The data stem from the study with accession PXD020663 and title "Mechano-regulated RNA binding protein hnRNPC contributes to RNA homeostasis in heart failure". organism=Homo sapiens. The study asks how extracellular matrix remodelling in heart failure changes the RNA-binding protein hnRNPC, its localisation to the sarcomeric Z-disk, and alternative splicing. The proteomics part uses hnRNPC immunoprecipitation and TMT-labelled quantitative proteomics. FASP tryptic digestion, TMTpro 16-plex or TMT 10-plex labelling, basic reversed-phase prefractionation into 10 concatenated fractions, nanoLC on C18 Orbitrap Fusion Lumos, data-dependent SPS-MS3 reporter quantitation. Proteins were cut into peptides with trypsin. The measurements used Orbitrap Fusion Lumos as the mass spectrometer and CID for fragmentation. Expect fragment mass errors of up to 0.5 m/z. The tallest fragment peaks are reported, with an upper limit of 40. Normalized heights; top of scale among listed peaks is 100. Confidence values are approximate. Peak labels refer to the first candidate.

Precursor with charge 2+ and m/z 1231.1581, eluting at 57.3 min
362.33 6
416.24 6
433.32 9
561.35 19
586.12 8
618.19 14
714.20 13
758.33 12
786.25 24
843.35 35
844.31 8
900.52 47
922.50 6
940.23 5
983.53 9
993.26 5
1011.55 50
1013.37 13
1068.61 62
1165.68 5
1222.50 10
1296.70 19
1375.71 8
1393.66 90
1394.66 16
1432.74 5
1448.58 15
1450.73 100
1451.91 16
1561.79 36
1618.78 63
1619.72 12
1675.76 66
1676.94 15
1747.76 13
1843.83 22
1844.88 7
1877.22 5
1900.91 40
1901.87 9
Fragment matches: 416.24 y4, 586.12 y6 +GI, 714.20 y7 +Q, 900.52 y9 +GE, 1013.37 y10 +I, 1296.70 y13 +P(ox)GL, 1393.66 y14 +P, 1450.73 y15 +G, 1618.78 y17 +PA, 1675.76 y18 +G, 1843.83 y20 +PA, 1900.91 y21 +G, 362.33 b1 +(tmtpro)-G, 433.32 b2 +A, 561.35 b3 +Q, 618.19 b4 +G, 786.25 b6 +PA, 940.23 b8 +GP, 1011.55 b9 +A, 1068.61 b10 +G, 1448.58 b14, 1561.79 b15 +I, 1747.76 b17 +GE, 1375.71 y14-H2O, 1432.74 y15-H2O, 993.26 b9-H2O, 758.33 a6, 983.53 a9, 843.35 y8 or b7, 1394.66 y14 iso1, 1451.91 y15 iso1, 1619.72 y17 iso1, 1676.94 y18 iso1, 1844.88 y20 iso1, 1901.87 y21 iso1
Proposed sequence: (tmtpro)-GAQGPAGPAGPP(ox)GLIGEQGISGPR [70%]
Precursor neutral mass: 2460.302 Da